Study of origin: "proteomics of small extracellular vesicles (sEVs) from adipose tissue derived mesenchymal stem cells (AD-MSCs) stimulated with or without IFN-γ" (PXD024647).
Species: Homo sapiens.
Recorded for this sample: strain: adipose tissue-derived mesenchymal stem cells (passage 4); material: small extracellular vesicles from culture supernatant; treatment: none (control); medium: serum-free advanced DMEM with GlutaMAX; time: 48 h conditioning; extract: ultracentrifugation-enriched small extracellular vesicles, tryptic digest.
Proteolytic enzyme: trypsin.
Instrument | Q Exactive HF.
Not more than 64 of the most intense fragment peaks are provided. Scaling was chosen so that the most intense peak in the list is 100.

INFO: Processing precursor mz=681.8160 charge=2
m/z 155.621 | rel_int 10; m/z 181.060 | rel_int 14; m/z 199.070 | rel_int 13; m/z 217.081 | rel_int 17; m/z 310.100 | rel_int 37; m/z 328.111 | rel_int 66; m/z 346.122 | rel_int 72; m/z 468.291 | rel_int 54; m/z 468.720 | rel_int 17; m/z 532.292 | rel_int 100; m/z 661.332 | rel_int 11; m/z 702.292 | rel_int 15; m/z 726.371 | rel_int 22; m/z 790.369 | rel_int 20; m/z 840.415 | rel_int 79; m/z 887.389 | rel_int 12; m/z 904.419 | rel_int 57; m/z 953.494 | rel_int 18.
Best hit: [+27.9949]-STELNEEPLM[+15.9949]R
Reliability: likely
Other contenders: [+27.9949]-STELNEEP[+15.9949]LMR (unlikely)
Same sequence; the site is what is uncertain.
Source protein: Collagen alpha-3(VI) chain (COL6A3, P12111)
Position in protein: 2801-2811
Organism: Homo sapiens
Observed mass: 1361.617 Da
Identified fragments (best match): 199.07 is b2-H2O, 217.08 is b2, 328.11 is b3-H2O, 346.12 is b3, 468.29 is y4-CH4SO, 532.29 is y4, 661.33 is y5, 702.29 is b6, 726.37 is y6-CH4SO, 790.37 is y6, 840.42 is y7-CH4SO, 887.39 is y7-NH3, 904.42 is y7